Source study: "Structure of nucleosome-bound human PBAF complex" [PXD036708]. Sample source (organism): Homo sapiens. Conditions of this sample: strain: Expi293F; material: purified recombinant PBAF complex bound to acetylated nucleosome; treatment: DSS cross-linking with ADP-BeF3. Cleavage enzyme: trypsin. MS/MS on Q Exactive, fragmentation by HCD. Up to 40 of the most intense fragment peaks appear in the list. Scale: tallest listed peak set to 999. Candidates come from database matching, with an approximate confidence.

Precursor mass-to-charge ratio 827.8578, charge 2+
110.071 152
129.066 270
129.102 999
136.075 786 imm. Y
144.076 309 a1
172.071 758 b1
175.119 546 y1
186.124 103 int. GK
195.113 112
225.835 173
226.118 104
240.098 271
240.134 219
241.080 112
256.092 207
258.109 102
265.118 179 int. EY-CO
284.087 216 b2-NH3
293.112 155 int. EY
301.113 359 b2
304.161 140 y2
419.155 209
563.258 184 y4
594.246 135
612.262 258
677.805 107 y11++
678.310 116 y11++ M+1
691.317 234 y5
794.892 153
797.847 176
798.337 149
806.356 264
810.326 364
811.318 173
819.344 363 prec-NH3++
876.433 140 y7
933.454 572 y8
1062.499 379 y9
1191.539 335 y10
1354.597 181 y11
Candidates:
- (+43.01)-QEYEEGGKQC(+57.02)VER, probability 85%
Modified residues: carbamylation on the N-terminus and carbamidomethylation on C10; Formula: C66H103N21O27S; Calculated monoisotopic mass: 1653.7053 Da; Precursor error: -2.6 ppm; Explained intensity: 57%; Cleavages seen: 10 of 12; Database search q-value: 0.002; Observed mass: 1653.701 Da; Residues the ladder does not order: G7-K8, C10-V11